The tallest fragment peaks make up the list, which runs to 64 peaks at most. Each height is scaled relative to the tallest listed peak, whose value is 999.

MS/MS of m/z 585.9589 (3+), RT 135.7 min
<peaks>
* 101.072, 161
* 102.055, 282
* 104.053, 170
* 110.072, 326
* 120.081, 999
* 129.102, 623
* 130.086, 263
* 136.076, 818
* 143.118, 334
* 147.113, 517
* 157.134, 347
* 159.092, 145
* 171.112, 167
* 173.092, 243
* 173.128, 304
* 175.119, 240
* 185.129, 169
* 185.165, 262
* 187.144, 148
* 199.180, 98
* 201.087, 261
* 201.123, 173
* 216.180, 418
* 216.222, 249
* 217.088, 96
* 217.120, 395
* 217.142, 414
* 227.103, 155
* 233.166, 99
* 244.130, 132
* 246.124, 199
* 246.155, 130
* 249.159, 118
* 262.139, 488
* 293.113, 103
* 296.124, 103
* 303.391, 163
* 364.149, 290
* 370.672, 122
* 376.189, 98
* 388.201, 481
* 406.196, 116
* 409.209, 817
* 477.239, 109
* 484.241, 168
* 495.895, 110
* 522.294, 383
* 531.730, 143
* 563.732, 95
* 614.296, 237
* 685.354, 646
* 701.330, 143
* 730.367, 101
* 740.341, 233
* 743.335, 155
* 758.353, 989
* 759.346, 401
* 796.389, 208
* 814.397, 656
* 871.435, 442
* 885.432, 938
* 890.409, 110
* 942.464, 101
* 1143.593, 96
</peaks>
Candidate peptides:
1. KMGAPESGLAEYLFDK, probability 99%
Chemical formula: C79H122N18O25S; Calculated mass: 1754.8549 Da; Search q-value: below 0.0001; Protein match: Ferritin heavy chain (FTH1, P02794); Residues: 158-173; Taxon: Homo sapiens
Annotated peaks: {"102.055": "Imm-E", "104.053": "Imm-M", "120.081": "Imm-F", "129.102": "y1-H2O", "130.086": "y1-NH3", "136.076": "Imm-Y", "143.118": "internal GL-CO", "147.113": "y1", "157.134": "internal LA-CO", "171.112": "internal GL", "173.092": "internal AE-CO", "185.129": "internal LA", "201.087": "internal AE", "227.103": "internal PE", "244.130": "y2-H2O", "262.139": "y2", "293.113": "internal EY", "364.149": "internal AEY", "370.672": "b8-H2O++", "376.189": "internal LFD", "388.201": "b4", "406.196": "internal EYL", "409.209": "y3", "484.241": "internal PESGL", "522.294": "y4", "614.296": "b6", "685.354": "y5", "701.330": "b7", "740.341": "b8-H2O", "758.353": "b8", "796.389": "y6-H2O", "814.397": "y6", "871.435": "b9", "885.432": "y7", "942.464": "b10"}

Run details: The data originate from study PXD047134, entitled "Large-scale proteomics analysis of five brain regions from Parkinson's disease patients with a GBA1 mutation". Organism: Homo sapiens. Sample details: material: brain tissue; clinical group: idiopathic Parkinson's disease. Digestion protease: trypsin. Setup: Q Exactive HF, HCD.